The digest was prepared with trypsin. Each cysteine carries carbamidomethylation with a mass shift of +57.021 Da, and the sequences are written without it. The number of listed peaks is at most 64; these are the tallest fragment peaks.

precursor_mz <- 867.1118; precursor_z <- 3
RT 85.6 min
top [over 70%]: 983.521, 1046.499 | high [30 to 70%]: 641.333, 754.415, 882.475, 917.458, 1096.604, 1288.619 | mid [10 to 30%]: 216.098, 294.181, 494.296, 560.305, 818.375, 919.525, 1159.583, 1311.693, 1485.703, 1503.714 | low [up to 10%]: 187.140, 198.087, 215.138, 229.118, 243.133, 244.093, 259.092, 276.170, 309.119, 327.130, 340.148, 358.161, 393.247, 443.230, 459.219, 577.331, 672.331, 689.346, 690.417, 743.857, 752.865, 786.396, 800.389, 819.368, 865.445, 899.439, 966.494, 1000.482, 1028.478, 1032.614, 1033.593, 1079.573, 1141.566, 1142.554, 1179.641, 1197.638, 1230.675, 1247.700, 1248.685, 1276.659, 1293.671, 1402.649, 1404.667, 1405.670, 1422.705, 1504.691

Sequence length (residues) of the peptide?
Its length is 23 residues.

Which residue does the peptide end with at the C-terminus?
It is lysine (K).

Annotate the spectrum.
294.18 is y2 +FK, 393.25 is y3 +V, 494.30 is y4 +T, 641.33 is y5 +M(ox), 754.42 is y6 +I, 882.48 is y7 +Q, 983.52 is y8 +T, 1096.60 is y9 +L, 1311.69 is y11 +NT, 560.31 is b6, 689.35 is b7 +E, 917.46 is b9 +EV, 1046.50 is b10 +E, 1159.58 is b11 +L, 1288.62 is b12 +E, 1503.71 is b14 +NT, 276.17 is y2-H2O, 577.33 is y5-CH4SO, 690.42 is y6-CH4SO, 865.45 is y7-NH3, 919.53 is y8-CH4SO, 966.49 is y8-NH3, 1079.57 is y9-NH3, 1179.64 is y10-H2O, 1247.70 is y11-CH4SO, 1293.67 is y11-H2O, 443.23 is b5-H2O, 899.44 is b9-H2O, 1028.48 is b10-H2O, 1141.57 is b11-H2O, 1142.55 is b11-NH3, 1485.70 is b14-H2O, 198.09 is int NT-H2O, 215.14 is int TL, 216.10 is int NT, 229.12 is int VE, 243.13 is int EL, 244.09 is int EN, 259.09 is int EE, 340.15 is int VEE-H2O, 358.16 is int VEE

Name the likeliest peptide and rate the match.
KSSTGVEEVELENTLTQIM(ox)TVFK - confident